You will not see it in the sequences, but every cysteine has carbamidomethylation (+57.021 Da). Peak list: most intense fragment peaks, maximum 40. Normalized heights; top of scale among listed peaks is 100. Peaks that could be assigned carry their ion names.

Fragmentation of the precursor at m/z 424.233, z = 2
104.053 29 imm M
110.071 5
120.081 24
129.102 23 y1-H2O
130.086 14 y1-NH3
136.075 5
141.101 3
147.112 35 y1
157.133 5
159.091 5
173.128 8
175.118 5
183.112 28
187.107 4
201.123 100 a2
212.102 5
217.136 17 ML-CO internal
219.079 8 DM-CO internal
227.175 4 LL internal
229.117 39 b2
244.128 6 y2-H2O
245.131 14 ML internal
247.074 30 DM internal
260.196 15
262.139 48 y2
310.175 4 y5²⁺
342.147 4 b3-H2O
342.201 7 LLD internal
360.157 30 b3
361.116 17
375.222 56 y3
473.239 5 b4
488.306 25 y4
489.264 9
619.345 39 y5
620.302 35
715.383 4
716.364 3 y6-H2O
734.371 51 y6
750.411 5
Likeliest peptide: LDMLLDK
Chance of being right: 99%
Chemical formula: C37H66N8O12S
Calculated mass: 846.4521 Da
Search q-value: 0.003
Source protein: E3 ubiquitin-protein ligase UBR4-like isoform X1 (LOC116290180, A0A6P8HBM5)
Neutral mass: 846.451 Da
Residues whose order the peaks leave open: none

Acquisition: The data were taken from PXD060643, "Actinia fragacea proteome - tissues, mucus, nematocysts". Sample from Actinia fragacea. Sample details: extract: SDT buffer protein extract, trypsin digest. The proteins underwent trypsin digestion. Fragmentation: HCD; instrument: Q Exactive HF.